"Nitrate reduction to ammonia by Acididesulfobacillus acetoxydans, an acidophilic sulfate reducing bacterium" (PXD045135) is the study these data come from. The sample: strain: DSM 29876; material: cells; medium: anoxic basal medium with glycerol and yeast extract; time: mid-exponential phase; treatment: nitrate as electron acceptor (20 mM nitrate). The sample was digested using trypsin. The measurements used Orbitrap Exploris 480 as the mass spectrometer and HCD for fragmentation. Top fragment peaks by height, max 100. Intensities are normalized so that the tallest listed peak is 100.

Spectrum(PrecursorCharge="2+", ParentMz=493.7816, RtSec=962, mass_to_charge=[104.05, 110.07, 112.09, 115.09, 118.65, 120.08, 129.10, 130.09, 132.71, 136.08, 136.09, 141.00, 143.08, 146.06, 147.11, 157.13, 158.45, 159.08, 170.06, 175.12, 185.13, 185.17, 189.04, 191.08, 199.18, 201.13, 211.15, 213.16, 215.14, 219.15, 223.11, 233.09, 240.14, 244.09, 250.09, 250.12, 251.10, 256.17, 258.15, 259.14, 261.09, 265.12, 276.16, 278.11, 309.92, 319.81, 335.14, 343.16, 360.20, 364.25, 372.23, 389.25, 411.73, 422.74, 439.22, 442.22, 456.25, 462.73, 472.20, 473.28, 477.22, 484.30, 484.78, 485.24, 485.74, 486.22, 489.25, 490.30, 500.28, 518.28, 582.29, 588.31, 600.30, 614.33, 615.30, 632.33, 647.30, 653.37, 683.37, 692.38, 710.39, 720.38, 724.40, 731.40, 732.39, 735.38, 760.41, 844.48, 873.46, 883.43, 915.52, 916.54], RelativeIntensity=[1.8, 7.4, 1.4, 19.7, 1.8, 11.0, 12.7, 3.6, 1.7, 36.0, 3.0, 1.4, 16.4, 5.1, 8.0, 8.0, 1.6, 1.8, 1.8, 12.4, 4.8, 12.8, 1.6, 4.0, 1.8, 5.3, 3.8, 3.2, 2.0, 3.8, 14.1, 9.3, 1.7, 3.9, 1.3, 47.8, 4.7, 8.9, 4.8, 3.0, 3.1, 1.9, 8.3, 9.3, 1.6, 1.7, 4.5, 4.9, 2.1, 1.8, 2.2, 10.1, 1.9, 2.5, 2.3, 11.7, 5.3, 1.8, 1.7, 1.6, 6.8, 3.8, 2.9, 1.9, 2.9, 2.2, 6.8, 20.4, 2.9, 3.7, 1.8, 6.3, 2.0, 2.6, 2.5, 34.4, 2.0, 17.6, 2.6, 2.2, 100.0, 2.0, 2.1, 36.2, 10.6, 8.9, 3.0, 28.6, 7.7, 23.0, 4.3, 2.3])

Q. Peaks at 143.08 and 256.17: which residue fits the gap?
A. The separation is 113.09, consistent with leucine or isoleucine (L/I) at residue mass 113.08.

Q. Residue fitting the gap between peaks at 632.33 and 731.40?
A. The gap amounts to 99.07; the matching residue is valine (V) at residue mass 99.07.

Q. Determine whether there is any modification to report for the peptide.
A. No modifications to list.

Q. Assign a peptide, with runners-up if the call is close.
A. AALVNEIEK
Estimated confidence: very strong, 99%
Could also be: none found

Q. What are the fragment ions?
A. a(2) (115.09), y(1)-H2O (129.10), y(1)-NH3 (130.09), b(2) (143.08), y(1) (147.11), b(3) (256.17), y(2)-H2O (258.15), y(2) (276.16), internal VNE (343.16), y(7)++ (422.74), internal LVNE (456.25), precursor-H2O++ (484.78), internal NEIE (486.22), y(4)-H2O (500.28), y(4) (518.28), y(5)-NH3 (615.30), y(5) (632.33), y(6) (731.40), y(7) (844.48), y(8) (915.52)
Likely interfering peptide: SYFVEANR/2 at m/z 493.24, with y(1) (175.12), b(2) (251.10), y(3) (360.20), y(4) (489.25), y(5) (588.31), y(6) (735.38)